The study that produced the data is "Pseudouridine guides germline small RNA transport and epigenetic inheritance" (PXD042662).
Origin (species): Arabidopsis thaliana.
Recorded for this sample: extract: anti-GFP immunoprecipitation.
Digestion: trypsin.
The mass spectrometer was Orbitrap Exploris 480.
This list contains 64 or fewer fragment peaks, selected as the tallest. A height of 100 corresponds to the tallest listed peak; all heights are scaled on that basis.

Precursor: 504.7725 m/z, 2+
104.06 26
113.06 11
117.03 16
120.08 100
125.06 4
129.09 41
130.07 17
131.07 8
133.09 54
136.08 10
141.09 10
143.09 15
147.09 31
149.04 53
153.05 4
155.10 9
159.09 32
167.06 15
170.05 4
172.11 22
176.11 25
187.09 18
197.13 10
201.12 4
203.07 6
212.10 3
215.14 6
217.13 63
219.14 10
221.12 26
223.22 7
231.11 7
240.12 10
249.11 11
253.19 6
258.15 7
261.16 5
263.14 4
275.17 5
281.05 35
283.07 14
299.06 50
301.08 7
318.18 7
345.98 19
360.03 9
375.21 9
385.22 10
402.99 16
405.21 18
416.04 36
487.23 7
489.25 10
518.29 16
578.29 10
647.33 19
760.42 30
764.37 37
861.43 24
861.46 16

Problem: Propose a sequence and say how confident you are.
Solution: FTLEISGNK
Match confidence: almost certain

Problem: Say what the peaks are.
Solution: [(261.16, "y2"), (318.18, "y3"), (405.21, "y4"), (518.29, "y5"), (647.33, "y6"), (760.42, "y7"), (861.46, "y8"), (231.11, "b2-H2O"), (120.08, "immonium F")]

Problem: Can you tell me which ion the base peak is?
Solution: Identity of m/z 120.08: immonium F - the immonium ion of phenylalanine.

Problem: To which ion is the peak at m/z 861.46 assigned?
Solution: m/z 861.46 is labelled y8, which refers to the last 8 residues (TLEISGNK), charge 1+.

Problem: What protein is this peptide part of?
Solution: Jacalin-related lectin 20 (JAL20, O80998), residues 115 to 123 (not unique: other genes encoding it, 3).

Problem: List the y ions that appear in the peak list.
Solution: y2, y3, y4, y5, y6, y7 and y8.